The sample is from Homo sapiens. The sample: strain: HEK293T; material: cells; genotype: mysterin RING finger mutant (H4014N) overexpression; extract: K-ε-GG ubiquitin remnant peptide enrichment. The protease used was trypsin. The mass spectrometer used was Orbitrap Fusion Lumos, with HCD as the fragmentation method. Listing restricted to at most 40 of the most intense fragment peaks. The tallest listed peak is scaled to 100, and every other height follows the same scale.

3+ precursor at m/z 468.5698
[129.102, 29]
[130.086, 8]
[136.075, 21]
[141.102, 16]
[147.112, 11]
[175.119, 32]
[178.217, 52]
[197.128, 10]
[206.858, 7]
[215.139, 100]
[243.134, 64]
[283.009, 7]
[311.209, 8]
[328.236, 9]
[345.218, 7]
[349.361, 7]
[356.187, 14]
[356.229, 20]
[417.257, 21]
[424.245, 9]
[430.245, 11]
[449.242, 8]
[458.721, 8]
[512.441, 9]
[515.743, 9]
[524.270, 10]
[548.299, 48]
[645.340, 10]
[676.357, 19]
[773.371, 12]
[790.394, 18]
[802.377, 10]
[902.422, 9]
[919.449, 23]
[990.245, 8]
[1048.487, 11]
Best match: LELEENQMK[GG]R
Match confidence: very strong
Could also be: none close
Calculated monoisotopic mass: 1402.6875 Da; Error: +0.1 ppm; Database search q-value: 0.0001; Protein match: ATP-binding cassette sub-family F member 2 (ABCF2, Q9UG63); Observed mass: 1402.688 Da; Order not fixed by the main ion series: L1-E2
Peak identities: 175.119 y1, 417.257 y2, 548.299 y3, 676.357 y4, 790.394 y5, 919.449 y6, 1048.487 y7, 243.134 b2, 773.371 y5-NH3, 902.422 y6-NH3, 515.743 y7-H2O²⁺, 215.139 a2